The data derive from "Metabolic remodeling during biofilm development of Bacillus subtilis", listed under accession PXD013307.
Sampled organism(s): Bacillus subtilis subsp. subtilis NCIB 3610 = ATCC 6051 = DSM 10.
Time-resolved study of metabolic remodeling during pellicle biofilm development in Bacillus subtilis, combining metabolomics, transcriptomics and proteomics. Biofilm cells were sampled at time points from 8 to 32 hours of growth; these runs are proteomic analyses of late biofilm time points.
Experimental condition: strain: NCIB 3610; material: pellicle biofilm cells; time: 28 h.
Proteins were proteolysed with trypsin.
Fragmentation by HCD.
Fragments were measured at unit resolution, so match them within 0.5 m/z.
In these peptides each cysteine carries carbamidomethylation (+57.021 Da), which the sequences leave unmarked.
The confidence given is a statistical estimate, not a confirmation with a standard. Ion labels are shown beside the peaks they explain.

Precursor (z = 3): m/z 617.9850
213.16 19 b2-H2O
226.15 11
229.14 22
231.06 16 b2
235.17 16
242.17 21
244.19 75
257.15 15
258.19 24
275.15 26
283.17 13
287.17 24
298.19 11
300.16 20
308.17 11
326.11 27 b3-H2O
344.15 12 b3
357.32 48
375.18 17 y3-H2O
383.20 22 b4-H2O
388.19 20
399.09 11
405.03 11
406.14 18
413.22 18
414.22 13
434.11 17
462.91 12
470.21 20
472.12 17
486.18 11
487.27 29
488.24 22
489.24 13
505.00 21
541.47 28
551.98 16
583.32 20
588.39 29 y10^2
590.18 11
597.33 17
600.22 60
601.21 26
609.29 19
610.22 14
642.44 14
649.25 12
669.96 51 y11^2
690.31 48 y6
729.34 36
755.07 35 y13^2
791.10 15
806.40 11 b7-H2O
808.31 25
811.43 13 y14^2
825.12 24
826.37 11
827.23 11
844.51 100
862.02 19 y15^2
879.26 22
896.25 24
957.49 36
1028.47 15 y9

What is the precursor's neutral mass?
1850.933 Da, calculated as (m/z − 1.00728) × 3.

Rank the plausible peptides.
ETLGIYFSNHPLSAFR
Certainty: near certain
Also possible: nothing close

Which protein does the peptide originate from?
DNA polymerase III subunit alpha (dnaE, O34623), residues 917 to 932.

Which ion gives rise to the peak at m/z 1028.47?
Ion: y9. m/z: 1028.47. Corresponds to the last 9 residues (SNHPLSAFR), charge 1+.

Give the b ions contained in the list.
b2 and b3.

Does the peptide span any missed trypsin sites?
Count: 0.